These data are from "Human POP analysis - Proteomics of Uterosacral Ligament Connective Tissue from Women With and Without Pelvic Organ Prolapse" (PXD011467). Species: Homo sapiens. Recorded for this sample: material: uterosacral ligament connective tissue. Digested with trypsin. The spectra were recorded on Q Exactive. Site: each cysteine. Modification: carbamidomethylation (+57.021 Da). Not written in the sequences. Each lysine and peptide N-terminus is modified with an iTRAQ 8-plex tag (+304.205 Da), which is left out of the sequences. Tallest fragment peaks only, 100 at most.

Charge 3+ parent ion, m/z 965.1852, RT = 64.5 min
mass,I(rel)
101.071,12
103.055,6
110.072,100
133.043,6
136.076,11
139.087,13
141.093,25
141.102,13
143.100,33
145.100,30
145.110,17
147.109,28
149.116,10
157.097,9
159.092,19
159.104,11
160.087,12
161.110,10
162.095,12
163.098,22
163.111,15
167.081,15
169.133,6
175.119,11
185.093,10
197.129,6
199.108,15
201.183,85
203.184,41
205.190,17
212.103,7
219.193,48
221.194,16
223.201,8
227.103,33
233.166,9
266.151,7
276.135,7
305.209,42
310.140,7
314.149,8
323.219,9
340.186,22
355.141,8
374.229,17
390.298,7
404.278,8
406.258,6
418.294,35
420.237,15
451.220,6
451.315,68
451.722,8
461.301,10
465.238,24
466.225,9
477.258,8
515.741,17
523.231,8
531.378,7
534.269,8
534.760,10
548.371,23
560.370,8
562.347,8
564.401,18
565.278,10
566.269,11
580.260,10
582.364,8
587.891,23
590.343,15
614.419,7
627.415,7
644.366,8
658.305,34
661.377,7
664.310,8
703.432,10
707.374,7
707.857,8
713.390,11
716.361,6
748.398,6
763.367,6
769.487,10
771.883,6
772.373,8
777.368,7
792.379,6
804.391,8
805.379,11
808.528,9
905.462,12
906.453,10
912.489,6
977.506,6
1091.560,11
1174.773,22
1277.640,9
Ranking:
* INESTQNWHQLENIGNFIK (very strong, 99%)
Modifications: only the fixed ones
Calculated mass: 2892.5344 Da
Intensity explained: 24%
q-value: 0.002
Protein match: Calponin-1 (CNN1, P51911)
Residues: 75-93
Species: Homo sapiens
Residues whose order the peaks leave open: N2-E3, S4-Q6, L11-F17
Fragment ions:
451.32  y(1)
564.40  y(2)
418.29  b(1)
661.38  b(3)
977.51  b(6)
1091.56  b(7)
1277.64  b(8)
707.86  b(9)++
771.88  b(10)++
644.37  b(3)-NH3
763.37  b(10)-NH3++
390.30  a(1)
101.07  Imm-Q
110.07  Imm-H
159.09  Imm-W
305.21  whole tag